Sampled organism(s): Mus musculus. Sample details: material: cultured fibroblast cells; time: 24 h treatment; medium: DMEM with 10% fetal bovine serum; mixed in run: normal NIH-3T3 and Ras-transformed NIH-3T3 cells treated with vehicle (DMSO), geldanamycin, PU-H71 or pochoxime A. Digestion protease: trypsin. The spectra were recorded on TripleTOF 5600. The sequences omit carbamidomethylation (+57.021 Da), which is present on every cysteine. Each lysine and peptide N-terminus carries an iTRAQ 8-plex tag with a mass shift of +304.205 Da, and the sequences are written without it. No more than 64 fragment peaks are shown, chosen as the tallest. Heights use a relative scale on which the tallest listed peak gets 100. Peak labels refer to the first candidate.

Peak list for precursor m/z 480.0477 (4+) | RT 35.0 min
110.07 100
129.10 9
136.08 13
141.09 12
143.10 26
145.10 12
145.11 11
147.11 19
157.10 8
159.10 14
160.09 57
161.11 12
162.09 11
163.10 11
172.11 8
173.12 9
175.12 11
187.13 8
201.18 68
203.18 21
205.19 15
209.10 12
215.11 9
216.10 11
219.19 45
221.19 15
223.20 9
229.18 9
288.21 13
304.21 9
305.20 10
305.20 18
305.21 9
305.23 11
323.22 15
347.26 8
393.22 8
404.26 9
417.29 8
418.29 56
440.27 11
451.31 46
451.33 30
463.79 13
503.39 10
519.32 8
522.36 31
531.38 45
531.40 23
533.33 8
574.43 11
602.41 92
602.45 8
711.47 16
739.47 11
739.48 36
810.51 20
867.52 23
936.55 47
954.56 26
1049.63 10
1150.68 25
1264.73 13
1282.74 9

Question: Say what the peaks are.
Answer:
y1: 451.33
y2: 522.36
b1: 418.29
b2: 531.38
b3: 602.41
b4: 739.48
b5: 810.51
b7: 954.56
b10: 1282.74
b7-H2O: 936.55
b8-H2O: 1049.63
b9-H2O: 1150.68
b10-H2O: 1264.73
a2: 503.39
a3: 574.43
int AH: 209.10
int TN: 216.10
Imm-H: 110.07
intact tag: 305.21

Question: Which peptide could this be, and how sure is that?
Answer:
1) LIAHAGSLTNLAK	firm, 99%

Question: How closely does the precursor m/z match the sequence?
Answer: That is an error of -2.7 ppm, since the calculated m/z is 480.0490.

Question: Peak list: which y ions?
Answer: y1 and y2.

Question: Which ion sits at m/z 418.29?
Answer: The peak at m/z 418.29 is the ion b1, which here means the first residue (L), charge 1+.

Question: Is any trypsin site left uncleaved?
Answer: No missed cleavages.